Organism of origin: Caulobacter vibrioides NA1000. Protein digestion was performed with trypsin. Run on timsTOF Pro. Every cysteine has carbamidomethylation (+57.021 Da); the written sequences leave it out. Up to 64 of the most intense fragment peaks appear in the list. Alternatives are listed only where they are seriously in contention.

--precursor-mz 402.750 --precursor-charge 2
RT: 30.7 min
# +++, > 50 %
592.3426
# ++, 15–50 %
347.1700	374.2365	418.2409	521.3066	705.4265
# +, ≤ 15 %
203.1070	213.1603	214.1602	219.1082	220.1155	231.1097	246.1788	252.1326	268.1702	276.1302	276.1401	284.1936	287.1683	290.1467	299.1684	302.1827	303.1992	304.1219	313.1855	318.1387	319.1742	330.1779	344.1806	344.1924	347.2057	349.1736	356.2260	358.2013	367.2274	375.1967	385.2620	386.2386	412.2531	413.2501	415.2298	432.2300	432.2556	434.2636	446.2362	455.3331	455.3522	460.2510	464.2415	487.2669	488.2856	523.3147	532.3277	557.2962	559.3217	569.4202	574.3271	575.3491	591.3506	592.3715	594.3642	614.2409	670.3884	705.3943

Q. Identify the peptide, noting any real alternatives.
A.
1. VLAFAGVK (confidence 99%)

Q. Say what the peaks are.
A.
- 246.18: y2+
- 303.20: y3+
- 374.24: y4+
- 521.31: y5+
- 592.34: y6+
- 705.43: y7+
- 213.16: b2+
- 284.19: b3+
- 559.32: b6+
- 356.23: y4-H2O+
- 413.25: b4-H2O+
- 290.15: int(AFA)
- 347.17: int(AFAG)

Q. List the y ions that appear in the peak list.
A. y2, y3, y4, y5, y6 and y7.

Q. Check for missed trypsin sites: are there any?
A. Zero missed sites.